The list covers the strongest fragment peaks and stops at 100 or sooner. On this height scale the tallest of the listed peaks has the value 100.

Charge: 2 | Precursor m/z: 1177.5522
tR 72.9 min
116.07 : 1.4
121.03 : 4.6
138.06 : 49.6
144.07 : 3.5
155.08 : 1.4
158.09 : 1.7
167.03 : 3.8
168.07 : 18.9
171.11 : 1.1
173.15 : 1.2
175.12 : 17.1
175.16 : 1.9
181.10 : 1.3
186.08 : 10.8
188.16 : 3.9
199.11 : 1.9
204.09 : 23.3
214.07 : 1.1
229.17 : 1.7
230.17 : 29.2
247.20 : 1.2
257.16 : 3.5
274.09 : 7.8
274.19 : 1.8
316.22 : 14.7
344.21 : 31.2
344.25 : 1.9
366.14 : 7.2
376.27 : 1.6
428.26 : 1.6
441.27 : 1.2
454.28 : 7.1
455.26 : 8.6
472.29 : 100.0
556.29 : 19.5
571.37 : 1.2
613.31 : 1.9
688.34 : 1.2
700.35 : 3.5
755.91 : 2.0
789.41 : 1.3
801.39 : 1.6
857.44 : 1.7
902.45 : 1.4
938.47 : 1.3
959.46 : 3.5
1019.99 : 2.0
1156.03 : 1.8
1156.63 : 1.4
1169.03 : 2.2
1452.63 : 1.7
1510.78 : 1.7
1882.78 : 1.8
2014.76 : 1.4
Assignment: [TMT6plex]-NPDGSTTGPWC[Carbamidomethyl]YTTDPTVR (confidence 99%)
Molecular formula: C98[13C]4H153N26[15N]O35S
Theoretical neutral mass: 2353.0848 Da
Mass error: +2.2 ppm
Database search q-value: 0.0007
Protein match: Prothrombin (F2, A0ABI7XSQ2)
Protein positions: 160-178
Protein's organism: Felis catus
Residues whose order the peaks leave open: P9-Y12, T13-D15, P16-T17
Peak assignments: y4 at 472.29, b1 at 344.21, tag ion at 230.17, b3 at 556.29, y1 at 175.12, a1 at 316.22, y4-NH3 at 455.26, y4-H2O at 454.28, b8 at 959.46, b5 at 700.35, y2-NH3 at 257.16, parent-NH3^2 at 1169.03, b4 at 613.31, PT internal at 199.11, y2 at 274.19, y1-NH3 at 158.09, b6 at 801.39, b7 at 902.45, GP internal at 155.08, y7 at 789.41, PT-H2O internal at 181.10, b2 at 441.27, PT-CO internal at 171.11

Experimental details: This one is from Felis catus. Experimental condition: material: serum. The digestion used trypsin. For these measurements the instrument was Q Exactive.